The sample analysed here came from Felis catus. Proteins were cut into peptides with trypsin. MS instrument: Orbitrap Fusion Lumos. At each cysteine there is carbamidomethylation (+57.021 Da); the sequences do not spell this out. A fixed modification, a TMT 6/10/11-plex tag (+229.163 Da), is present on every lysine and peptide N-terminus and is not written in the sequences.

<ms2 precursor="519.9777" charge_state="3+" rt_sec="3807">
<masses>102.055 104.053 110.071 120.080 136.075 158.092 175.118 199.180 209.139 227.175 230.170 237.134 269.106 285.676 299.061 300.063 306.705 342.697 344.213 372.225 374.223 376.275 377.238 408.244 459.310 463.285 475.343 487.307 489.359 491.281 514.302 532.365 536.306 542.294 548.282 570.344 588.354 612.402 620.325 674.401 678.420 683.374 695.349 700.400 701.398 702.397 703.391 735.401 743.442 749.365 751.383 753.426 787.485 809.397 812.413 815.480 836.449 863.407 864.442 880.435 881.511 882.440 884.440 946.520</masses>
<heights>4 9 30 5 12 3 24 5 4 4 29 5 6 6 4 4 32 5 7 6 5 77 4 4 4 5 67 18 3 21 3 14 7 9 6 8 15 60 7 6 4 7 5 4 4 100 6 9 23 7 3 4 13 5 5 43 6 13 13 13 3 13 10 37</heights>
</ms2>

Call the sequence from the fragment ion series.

Given a precursor m/z of 519.9777 and a charge of 3+, the neutral mass equals 1556.911 Da.

y ions: C-terminus first, starting mass water plus a proton (19.018):
y1 376.275: +357.257 = K(+229.16)
y2 475.343: +99.068 = V
y3 612.402: +137.059 = H
y4 743.442: +131.040 = M
From: last y ion; to: whole peptide (MH+); difference: 814.48 = an open gap

b series | from N-terminus | start H+ (1.007):
b2 374.223: +373.216 = possibly G + S, after taking off the terminal +229.16 (order not shown)
b3 487.307: +113.084 = L/I
b4 588.354: +101.047 = T
b5 702.397: +114.043 = N
b6 815.480: +113.083 = L/I
b7 946.520: +131.040 = M
End of the b ladder to MH+ - H2O: 593.39 = an open gap

Partial sequence: (373.216 Da)LTNLMHVK. Each L may be isoleucine.

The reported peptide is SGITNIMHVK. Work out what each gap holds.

The gap of 373.216 is [TMT6plex]-SG, calculated 373.216.
Peptide mass: 1556.911 Da (calculated).

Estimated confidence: secure, 99%
Marked peaks: {"104.053": "imm M", "110.071": "imm H", "209.139": "int(HV-CO)", "230.170": "whole tag", "237.134": "int(HV)", "269.106": "int(MH)", "306.705": "y3(2+)", "372.225": "y4(2+)", "374.223": "b2", "376.275": "y1", "459.310": "a3", "475.343": "y2", "487.307": "b3", "514.302": "precursor-NH3(3+)", "536.306": "y7(2+)", "542.294": "b8(2+)", "570.344": "b4-H2O", "588.354": "b4", "612.402": "y3", "674.401": "a5", "702.397": "b5", "743.442": "y4", "787.485": "a6", "815.480": "b6", "946.520": "b7"}